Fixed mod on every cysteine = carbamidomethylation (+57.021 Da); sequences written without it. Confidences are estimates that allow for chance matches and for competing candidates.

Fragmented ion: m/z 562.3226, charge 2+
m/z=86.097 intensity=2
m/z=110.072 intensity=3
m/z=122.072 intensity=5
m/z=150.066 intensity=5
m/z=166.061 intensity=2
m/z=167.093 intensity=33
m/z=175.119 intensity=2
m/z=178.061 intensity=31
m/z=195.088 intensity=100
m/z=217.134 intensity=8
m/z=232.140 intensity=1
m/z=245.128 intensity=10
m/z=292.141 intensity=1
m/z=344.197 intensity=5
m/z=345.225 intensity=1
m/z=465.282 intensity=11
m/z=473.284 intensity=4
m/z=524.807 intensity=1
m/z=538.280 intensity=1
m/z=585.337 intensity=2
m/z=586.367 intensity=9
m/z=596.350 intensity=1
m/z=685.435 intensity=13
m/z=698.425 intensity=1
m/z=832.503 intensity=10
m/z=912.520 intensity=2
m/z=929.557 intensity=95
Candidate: GHPFVIQLGR
Confidence: 99%
Mods: none; Elemental formula: C52H82N16O12; Precursor error: +0.7 ppm; Matched intensity: 87%; Taxon: Homo sapiens; Observed mass: 1122.631 Da; Residues whose order the peaks leave open: G1-H2
Ions assigned:
* 86.097 = L/I immonium
* 110.072 = H immonium
* 167.093 = a2
* 175.119 = y1
* 195.088 = b2
* 217.134 = PF-CO internal
* 232.140 = y2
* 245.128 = PF internal
* 292.141 = b3
* 344.197 = PFV internal
* 345.225 = y3
* 465.282 = y8²⁺
* 473.284 = y4
* 538.280 = b5
* 585.337 = PFVIQ internal
* 586.367 = y5
* 685.435 = y6
* 698.425 = PFVIQL internal
* 832.503 = y7
* 929.557 = y8

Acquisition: The sample was taken from Homo sapiens. Experimental condition: run type: fraction series; strain: Hep3B; material: cells; health: hepatocellular carcinoma; method: Q Exactive, data-dependent LC-MS/MS; fraction: fraction 16. MS/MS fragmentation: HCD.